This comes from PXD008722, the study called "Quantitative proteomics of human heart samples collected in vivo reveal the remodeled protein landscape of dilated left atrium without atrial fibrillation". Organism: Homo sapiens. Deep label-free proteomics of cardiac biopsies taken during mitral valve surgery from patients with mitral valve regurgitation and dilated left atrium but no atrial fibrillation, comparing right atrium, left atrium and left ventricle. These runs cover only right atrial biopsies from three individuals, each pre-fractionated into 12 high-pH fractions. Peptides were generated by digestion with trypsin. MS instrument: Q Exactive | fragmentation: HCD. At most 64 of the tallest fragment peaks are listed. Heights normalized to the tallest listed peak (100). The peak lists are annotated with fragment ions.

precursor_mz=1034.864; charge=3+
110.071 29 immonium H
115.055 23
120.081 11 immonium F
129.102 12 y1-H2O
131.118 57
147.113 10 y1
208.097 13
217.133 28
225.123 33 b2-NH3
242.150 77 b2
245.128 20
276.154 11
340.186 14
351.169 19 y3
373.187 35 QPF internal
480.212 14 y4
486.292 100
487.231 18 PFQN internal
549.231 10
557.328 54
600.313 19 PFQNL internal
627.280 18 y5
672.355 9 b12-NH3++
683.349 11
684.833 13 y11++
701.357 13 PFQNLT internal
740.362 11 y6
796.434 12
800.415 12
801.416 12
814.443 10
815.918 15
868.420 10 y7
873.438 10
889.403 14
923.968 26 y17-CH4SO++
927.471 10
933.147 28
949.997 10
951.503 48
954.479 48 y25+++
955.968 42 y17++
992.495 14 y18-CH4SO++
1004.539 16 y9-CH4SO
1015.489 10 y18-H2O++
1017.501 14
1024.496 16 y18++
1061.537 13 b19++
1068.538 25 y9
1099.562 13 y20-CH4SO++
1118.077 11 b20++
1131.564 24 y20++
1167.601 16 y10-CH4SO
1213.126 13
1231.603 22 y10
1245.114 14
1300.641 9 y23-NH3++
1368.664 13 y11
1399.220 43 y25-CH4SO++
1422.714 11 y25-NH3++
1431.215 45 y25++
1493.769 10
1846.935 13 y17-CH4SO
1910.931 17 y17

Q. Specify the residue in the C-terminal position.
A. Lysine (K)

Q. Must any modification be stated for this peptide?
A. Yes, list oxidation on M26.

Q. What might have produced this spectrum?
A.
1. IQPFQNLTLHPASSSLHYSLQLFEGM(+15.99)K - very strong, 99%